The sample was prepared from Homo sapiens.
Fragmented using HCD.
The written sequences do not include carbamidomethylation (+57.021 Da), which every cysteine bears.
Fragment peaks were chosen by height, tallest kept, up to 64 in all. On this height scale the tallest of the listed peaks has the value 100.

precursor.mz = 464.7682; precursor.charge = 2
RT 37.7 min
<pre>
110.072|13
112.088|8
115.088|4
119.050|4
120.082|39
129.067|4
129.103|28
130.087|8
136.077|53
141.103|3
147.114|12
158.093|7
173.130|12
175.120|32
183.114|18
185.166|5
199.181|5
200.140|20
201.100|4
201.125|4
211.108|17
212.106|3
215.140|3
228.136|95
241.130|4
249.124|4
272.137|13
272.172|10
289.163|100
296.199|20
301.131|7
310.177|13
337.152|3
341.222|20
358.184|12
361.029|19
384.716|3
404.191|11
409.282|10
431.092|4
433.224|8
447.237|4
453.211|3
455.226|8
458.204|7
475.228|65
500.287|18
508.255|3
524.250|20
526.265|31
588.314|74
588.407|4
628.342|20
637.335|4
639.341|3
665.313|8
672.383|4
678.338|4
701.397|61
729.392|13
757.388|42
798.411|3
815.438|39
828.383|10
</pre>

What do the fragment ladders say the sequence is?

Neutral mass 927.522 Da (precursor m/z 464.7682, 2+).

y series, C-terminal residue first, counted from water plus a proton (19.018):
y1 175.120: +156.102 = R
y2 289.163: +114.043 = N
y3 404.191: +115.028 = D
y4 475.228: +71.037 = A
y5 588.314: +113.086 = L/I
y6 701.397: +113.083 = L/I
y7 815.438: +114.041 = N
From the end of the y ladder to the whole peptide (MH+): 113.09 = L/I

Beginning at a proton (1.007), read the b ions from the N-terminus:
b2 228.136: +227.129 = possibly A + R, or L/I + N, or Q + V (order not shown)
b3 341.222: +113.086 = L/I

The peptide INLLADNR is the match, with a theoretical mass of 927.514 Da. Telling L from I takes more than these masses.

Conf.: 99%
Peak assignments:
175.120	y1
289.163	y2
404.191	y3
475.228	y4
588.314	y5
701.397	y6
815.438	y7
228.136	b2
341.222	b3
158.093	y1-NH3
272.137	y2-NH3
458.204	y4-NH3
798.411	y7-NH3
211.108	b2-NH3
200.140	a2
112.088	Imm-R-NH3